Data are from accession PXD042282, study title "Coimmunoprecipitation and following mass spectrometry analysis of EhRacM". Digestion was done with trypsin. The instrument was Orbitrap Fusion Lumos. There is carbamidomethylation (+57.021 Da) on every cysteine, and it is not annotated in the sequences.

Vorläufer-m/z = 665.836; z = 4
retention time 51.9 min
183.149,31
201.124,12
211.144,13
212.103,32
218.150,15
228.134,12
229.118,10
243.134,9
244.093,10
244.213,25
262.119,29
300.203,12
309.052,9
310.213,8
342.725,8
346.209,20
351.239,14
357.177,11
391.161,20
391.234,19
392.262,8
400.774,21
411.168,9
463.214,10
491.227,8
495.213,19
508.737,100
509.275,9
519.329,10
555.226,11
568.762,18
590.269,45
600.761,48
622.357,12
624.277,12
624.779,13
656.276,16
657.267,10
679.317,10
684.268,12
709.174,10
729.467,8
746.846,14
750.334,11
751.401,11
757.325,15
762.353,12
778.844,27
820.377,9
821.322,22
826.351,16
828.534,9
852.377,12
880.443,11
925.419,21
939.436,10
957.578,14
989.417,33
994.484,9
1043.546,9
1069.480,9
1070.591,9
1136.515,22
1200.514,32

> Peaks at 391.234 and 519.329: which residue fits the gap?
A difference of 128.095 is observed; it matches lysine (K), residue mass 128.095.

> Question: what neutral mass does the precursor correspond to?
2659.315 Da; that is (m/z − 1.00728) times 4.

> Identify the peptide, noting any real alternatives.
KYVKPIVEFGGIEPNPAHETCM[+15.9949]K, probability 99%

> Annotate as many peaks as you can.
y4 (555.226); y5 +E (684.268); y6 +H (821.322); y6²⁺ (411.168); y8 +PA (989.417); y8²⁺ (495.213); y10 +PN (1200.514); y10²⁺ (600.761); y13²⁺ +GIE (750.334); y14²⁺ +G (778.844); y15²⁺ +F (852.377); b3 +KYV (391.234); b4 +K (519.329); b6 +PI (729.467); b7 +V (828.534); b8 +E (957.578); y4-CH4SO (491.227); y6-CH4SO (757.325); y8-CH4SO (925.419); y8-CH4SO²⁺ (463.214); y10-CH4SO (1136.515); y10-CH4SO²⁺ (568.762); y11-H2O²⁺ (656.276); y14-CH4SO²⁺ (746.846); y15-CH4SO²⁺ (820.377); int GGI (228.134); int PIV (310.213); int GGIE (357.177)
Probable second peptide in the scan: FNEIM[+15.9949]NDFAGR (2+, m/z 665.30): b2 (262.119); b3 (391.161); y6 (679.317); y7 (826.351); y8 (939.436)